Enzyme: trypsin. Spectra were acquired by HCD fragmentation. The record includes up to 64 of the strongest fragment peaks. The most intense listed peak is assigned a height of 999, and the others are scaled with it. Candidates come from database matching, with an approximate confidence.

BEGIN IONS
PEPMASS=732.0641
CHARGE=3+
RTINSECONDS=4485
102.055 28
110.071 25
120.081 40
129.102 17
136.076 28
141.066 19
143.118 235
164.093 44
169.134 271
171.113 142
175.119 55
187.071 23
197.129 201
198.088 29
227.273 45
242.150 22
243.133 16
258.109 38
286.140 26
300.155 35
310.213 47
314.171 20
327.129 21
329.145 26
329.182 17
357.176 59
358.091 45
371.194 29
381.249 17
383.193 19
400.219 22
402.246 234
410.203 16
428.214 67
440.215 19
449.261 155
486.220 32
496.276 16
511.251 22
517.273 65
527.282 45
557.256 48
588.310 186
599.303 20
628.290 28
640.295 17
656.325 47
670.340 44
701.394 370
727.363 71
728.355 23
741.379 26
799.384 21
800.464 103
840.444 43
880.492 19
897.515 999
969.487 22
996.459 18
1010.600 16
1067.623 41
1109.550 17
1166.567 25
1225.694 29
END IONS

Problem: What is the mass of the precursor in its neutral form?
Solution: By the relation M = (m/z − 1.00728) × 3, M is 2193.170 Da.

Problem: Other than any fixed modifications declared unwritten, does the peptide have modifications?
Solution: The answer is no.

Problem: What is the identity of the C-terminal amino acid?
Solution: Arginine (R).

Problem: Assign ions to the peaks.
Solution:
175.119 y1
402.246 y4
517.273 y5
588.310 y6
701.394 y7
800.464 y8
897.515 y9
449.261 y9^2+
1010.600 y10
1067.623 y11
1225.694 y13
171.113 b2
242.150 b3
357.176 b4
428.214 b5
527.282 b6
656.325 b7
727.363 b8
840.444 b9
969.487 b10
880.492 y9-17
410.203 b5-18
1109.550 b12-18
1166.567 b13-18
143.118 a2
329.182 a4
400.219 a5
169.134 internal PV-28
187.071 internal AD
197.129 internal PV
243.133 internal LE
258.109 internal ADA
286.140 internal VAD
300.155 internal AVE
310.213 internal IPV
314.171 internal EAL
371.194 internal AVEA
381.249 internal PVIA
496.276 internal PVIAD
102.055 immonium E

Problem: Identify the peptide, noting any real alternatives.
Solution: AVADAVEALEGTGIPVIADGGIR (confident, 99%)

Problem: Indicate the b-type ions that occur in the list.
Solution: b2, b3, b4, b5, b6, b7, b8, b9 and b10.

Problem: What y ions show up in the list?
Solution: y1, y4, y5, y6, y7, y8, y9, y10, y11 and y13.

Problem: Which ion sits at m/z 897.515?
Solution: m/z 897.515 corresponds to y9, i.e. the last 9 residues (PVIADGGIR), charge 1+.

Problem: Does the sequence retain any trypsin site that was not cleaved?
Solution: It has none.